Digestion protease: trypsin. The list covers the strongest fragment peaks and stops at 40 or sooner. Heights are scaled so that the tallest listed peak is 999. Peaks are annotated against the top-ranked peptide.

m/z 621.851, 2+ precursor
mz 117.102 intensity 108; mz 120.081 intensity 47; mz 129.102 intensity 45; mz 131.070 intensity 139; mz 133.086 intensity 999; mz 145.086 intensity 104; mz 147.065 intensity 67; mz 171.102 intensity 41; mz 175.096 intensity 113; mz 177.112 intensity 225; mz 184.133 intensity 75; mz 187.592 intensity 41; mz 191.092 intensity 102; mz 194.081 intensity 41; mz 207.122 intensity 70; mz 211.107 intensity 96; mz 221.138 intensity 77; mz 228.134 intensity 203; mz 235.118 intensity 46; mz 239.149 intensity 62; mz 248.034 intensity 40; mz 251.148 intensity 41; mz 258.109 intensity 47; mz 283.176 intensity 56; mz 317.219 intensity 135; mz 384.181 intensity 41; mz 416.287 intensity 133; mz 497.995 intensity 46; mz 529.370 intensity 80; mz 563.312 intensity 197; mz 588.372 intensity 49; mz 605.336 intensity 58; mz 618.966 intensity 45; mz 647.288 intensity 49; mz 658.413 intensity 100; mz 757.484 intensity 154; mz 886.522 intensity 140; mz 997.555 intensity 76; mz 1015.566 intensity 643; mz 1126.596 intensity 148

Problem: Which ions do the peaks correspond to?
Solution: 317.219 = y3; 416.287 = y4; 529.370 = y5; 658.413 = y6; 757.484 = y7; 886.522 = y8; 1015.566 = y9; 228.134 = b2; 129.102 = y1-H2O; 997.555 = y9-H2O; 1126.596 = y10-NH3; 563.312 = y10-H2O^2+; 211.107 = b2-NH3; 258.109 = int QE

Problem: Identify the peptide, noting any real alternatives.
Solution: VQEEVEIVGIK
Assignment confidence: 0.99
Close rivals: -

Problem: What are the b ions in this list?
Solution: b2.

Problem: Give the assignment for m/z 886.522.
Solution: At m/z 886.522 the ion is y8, which denotes the last 8 residues (EVEIVGIK), charge 1+.

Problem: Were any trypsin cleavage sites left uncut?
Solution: There are none.

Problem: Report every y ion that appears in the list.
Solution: y3, y4, y5, y6, y7, y8 and y9.